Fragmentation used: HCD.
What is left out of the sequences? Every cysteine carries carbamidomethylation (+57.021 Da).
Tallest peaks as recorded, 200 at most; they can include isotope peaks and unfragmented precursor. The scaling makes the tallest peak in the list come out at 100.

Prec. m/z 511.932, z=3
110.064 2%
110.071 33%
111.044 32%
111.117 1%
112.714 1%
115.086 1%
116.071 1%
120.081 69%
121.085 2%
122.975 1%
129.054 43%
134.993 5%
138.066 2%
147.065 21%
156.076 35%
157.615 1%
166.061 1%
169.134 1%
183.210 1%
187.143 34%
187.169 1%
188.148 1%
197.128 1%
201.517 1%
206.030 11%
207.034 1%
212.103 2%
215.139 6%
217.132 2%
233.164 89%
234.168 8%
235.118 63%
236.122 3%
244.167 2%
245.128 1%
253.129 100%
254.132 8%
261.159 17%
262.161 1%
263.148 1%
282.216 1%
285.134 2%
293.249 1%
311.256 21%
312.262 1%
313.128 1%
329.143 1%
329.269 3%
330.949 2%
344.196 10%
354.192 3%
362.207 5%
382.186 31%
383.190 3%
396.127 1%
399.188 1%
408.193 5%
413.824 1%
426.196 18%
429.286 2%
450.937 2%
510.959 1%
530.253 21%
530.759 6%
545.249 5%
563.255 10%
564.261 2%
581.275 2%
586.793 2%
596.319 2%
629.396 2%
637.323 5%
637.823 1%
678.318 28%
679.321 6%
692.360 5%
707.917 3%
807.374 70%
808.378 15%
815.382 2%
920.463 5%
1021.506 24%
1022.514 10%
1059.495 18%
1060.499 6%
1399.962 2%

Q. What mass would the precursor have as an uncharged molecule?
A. The neutral mass is 1532.774 Da, from (m/z − 1.00728) × 3.

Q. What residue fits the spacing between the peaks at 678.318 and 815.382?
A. Subtraction gives 137.064, which matches the residue mass of histidine (H) (137.059).

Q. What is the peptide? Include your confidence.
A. {"FITIPFHPNVDPH": "99%"}

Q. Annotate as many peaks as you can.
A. 156.076 y1 | 253.129 y2 | 678.318 y6 | 815.382 y7 | 408.193 y7++ | 1059.495 y9 | 530.253 y9++ | 586.793 y10++ | 637.323 y11++ | 261.159 b2 | 362.207 b3 | 138.066 y1-H2O | 235.118 y2-H2O | 563.255 y5-H2O | 399.188 y7-H2O++ | 344.196 b3-H2O | 233.164 a2 | 187.143 internal-IT-CO | 197.128 internal-IT-H2O | 212.103 internal-PN | 215.139 internal-IT | 217.132 internal-PF-CO | 245.128 internal-PF | 285.134 internal-FH | 329.143 internal-NVD | 382.186 internal-PFH | 426.196 internal-PNVD | 110.071 immonium H | 120.081 immonium F | 121.085 immonium F iso1 | 188.148 internal-IT-CO iso1 | 234.168 a2 iso1 | 236.122 y2-H2O iso1 | 254.132 y2 iso1 | 262.161 b2 iso1 | 383.190 internal-PFH iso1 | 530.759 y9++ iso1 | 564.261 y5-H2O iso1 | 637.823 y11++ iso1 | 679.321 y6 iso1 | 1060.499 y9 iso1

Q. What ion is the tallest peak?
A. The ion y2 gives the peak at m/z 253.129; it corresponds to the last 2 residues (PH), charge 1+.

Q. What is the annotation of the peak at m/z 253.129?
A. m/z 253.129 represents y2, namely the last 2 residues (PH), charge 1+.

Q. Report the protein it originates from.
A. Ubiquitin-conjugating enzyme E2 U (UBE2U, Q5VVX9), residues 72 to 84.

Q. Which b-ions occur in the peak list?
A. b2 and b3.